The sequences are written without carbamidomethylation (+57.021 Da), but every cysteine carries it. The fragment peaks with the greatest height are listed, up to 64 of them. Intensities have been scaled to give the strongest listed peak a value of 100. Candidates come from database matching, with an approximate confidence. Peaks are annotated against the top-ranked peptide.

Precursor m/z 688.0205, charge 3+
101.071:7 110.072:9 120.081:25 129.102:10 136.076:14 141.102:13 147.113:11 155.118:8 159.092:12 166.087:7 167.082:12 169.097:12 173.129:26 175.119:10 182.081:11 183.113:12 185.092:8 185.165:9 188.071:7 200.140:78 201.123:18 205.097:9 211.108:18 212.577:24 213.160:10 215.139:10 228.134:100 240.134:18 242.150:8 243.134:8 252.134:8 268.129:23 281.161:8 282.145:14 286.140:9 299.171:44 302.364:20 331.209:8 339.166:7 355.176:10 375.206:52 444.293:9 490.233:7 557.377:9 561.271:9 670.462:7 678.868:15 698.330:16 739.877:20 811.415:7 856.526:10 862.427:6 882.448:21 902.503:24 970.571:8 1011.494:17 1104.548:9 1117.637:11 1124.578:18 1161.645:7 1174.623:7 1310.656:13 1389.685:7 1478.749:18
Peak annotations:
- 147.113: y1 +K
- 375.206: y3 +PM
- 490.233: y4 +D
- 561.271: y5 +A
- 698.330: y6 +H
- 811.415: y7 +I
- 882.448: y8 +A
- 1011.494: y9 +E
- 1124.578: y10 +L
- 1310.656: y11 +W
- 1478.749: y13 +PA
- 739.877: y13(2+)
- 228.134: b2 +NL
- 299.171: b3 +A
- 129.102: y1-18
- 211.108: b2-17
- 281.161: b3-18
- 282.145: b3-17
- 200.140: a2
- 141.102: internal AP-28
- 167.082: internal PS-18
- 169.097: internal AP
- 185.092: internal PS
- 215.139: internal LE-28
- 243.134: internal LE
- 268.129: internal PST-18
- 286.140: internal PST
- 355.176: internal PAW
- 110.072: immonium H
- 159.092: immonium W
Best match: NLAPSTPAWLEAIHADPMK
Confidence in the match: confident
Chemical formula: C93H144N24O27S; Monoisotopic mass: 2061.0353 Da; Precursor error: +2.1 ppm; Bonds covered: 13 of 18; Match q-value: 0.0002; Source protein: Protein translocase subunit SecD (secD, A0A128WSD9); Protein positions: 103-121; Taxon: Legionella pneumophila; Specificity: one end was not made by the enzyme; Stretches of unproven order: N1-L2, P4-T6, P7-A8, P17-M18

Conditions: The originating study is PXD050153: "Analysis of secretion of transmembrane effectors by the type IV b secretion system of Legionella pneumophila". Derived from Legionella pneumophila. Digestion: trypsin. Peptides were fragmented with HCD and the spectra were recorded on Q Exactive.